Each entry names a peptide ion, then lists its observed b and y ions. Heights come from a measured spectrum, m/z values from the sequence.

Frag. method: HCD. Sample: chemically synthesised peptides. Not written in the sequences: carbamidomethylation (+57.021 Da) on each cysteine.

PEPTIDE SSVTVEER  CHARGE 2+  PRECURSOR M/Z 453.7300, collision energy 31
175.071	13	b2
175.119	21	y1
266.640	1	y4²⁺
274.140	1	b3
304.162	11	y2
375.187	3	b4
433.204	23	y3
532.273	37	y4
633.320	100	y5
732.389	27	y6
819.421	1	y7

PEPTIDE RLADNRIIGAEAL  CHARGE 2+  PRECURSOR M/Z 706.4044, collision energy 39
132.102	22	y1
203.139	19	y2
270.192	3	b2
341.230	9	b3
363.704	32	b6²⁺
403.219	3	y4
420.246	4	b7²⁺
456.257	100	b4
476.788	4	b8²⁺
505.299	4	b9²⁺
540.817	5	b10²⁺
570.299	9	b5
605.339	28	b11²⁺
640.857	5	b12²⁺
842.509	3	y8
956.552	55	y9
1071.579	3	y10
1142.616	13	y11
1255.700	12	y12

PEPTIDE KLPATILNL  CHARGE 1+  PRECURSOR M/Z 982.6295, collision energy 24
410.276	7	b4
511.324	7	b5
573.361	3	y5
624.408	40	b6
737.492	56	b7
741.451	100	y7
851.535	34	b8
854.535	17	y8